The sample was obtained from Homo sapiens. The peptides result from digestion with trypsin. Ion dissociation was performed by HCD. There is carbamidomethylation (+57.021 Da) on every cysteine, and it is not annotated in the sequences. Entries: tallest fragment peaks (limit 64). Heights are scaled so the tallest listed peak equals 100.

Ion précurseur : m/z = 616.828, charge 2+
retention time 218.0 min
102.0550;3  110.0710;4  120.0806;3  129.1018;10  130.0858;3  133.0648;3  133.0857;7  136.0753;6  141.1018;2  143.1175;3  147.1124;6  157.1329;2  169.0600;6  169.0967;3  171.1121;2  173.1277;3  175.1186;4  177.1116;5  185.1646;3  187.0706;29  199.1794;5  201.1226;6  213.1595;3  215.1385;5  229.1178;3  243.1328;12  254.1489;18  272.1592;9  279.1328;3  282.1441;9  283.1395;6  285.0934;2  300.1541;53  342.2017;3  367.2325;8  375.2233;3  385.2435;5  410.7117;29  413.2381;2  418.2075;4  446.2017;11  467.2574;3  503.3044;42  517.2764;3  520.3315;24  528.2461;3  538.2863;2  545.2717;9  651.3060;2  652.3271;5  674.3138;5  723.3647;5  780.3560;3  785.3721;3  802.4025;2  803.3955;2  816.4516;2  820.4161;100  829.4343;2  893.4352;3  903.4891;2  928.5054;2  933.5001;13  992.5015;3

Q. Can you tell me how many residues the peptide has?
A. The peptide is 11 residues long.

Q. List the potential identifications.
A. EGIIPANYVQ[Deamidated]K [0.99]

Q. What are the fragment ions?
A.
ion	m/z
y7	820.4161
b3	300.1541
b2	187.0706
y7^2	410.7117
y8	933.5001
internal PANY	446.2017
y1-18	129.1018
a3	272.1592
internal PANYV	545.2717
b3-18	282.1441
internal PAN	283.1395
internal VQ[Deamidated]-28	201.1226
Y immonium	136.0753
y1	147.1124
b2-18	169.0600
y6	723.3647
y5	652.3271
a4	385.2435
internal PANYVQ[Deamidated]	674.3138
internal GI-28	143.1175
internal VQ[Deamidated]	229.1178
internal PA	169.0967
y3	375.2233
y1-17	130.0858
a1	102.0550
y8^2	467.2574
y7-17	803.3955
y4	538.2863
internal GI	171.1121
internal PA-28	141.1018
b4	413.2381